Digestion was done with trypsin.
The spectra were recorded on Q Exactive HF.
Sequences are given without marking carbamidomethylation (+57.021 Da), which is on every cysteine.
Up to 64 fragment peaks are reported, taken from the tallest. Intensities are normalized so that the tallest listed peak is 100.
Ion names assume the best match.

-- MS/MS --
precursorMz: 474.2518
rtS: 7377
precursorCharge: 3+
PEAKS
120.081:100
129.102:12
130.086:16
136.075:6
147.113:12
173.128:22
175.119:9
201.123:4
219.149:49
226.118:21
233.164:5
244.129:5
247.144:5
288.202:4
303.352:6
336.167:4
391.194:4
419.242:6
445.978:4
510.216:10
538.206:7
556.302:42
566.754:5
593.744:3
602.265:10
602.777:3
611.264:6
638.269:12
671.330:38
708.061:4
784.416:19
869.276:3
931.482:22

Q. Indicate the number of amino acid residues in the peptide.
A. The peptide has 12 residues.

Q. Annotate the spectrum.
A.
* 175.119 = y1
* 288.202 = y2
* 419.242 = y3
* 556.302 = y4
* 671.330 = y5
* 336.167 = y5++
* 784.416 = y6
* 931.482 = y7
* 247.144 = b2
* 391.194 = b4
* 219.149 = a2
* 226.118 = int VGS-H2O
* 244.129 = int VGS
* 120.081 = imm. F

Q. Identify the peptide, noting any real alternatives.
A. FVGSVFLDHMLR (confidence 99%)

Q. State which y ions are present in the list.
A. y1, y2, y3, y4, y5, y6 and y7.